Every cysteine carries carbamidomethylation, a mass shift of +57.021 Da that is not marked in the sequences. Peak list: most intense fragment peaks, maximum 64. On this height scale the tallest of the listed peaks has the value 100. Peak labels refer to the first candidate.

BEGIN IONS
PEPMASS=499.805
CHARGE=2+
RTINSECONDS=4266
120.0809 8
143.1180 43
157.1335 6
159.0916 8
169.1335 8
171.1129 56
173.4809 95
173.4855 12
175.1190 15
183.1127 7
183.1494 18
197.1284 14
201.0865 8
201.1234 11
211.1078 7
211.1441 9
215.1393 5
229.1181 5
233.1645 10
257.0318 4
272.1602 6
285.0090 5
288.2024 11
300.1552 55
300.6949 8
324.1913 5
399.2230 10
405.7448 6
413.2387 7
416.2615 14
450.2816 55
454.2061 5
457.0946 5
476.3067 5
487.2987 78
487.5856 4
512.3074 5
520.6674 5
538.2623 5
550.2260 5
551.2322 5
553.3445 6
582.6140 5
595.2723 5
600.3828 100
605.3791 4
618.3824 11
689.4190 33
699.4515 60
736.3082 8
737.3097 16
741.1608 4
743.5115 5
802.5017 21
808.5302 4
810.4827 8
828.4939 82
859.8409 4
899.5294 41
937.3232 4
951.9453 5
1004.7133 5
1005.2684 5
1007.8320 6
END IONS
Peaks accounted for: 175.1190 = y1 +R; 288.2024 = y2 +L; 416.2615 = y3 +Q; 487.2987 = y4 +A; 600.3828 = y5 +L; 300.6949 = y5(2+); 699.4515 = y6 +V; 828.4939 = y7 +E; 899.5294 = y8 +A; 171.1129 = b2 +VA; 300.1552 = b3 +E; 399.2230 = b4 +V; 512.3074 = b5 +L; 810.4827 = y7-H2O; 405.7448 = y7-H2O(2+); 143.1180 = a2; 272.1602 = a3; 201.0865 = AE internal; 201.1234 = EV-CO internal; 211.1078 = EV-H2O internal; 229.1181 = EV internal; 413.2387 = AEVL internal
Ranked matches:
#1 VAEVLAQLR [99%]
Modifications: none
Molecular formula: C44H79N13O13
Monoisotopic mass: 997.5920 Da
Matched intensity: 58%
Cleavages seen: 8 of 8
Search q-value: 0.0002
From protein: Nudix hydrolase domain-containing protein (CHLRE_13g582201v5, A0A2K3D0H1)
Species: Chlamydomonas reinhardtii

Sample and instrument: Organism: Chlamydomonas reinhardtii. Sample conditions: material: soluble secretome of mating gametes; extract: SDS-PAGE gel slice, tryptic digest. Proteins were subjected to digestion with trypsin. How were the spectra acquired? On Orbitrap Fusion, using HCD.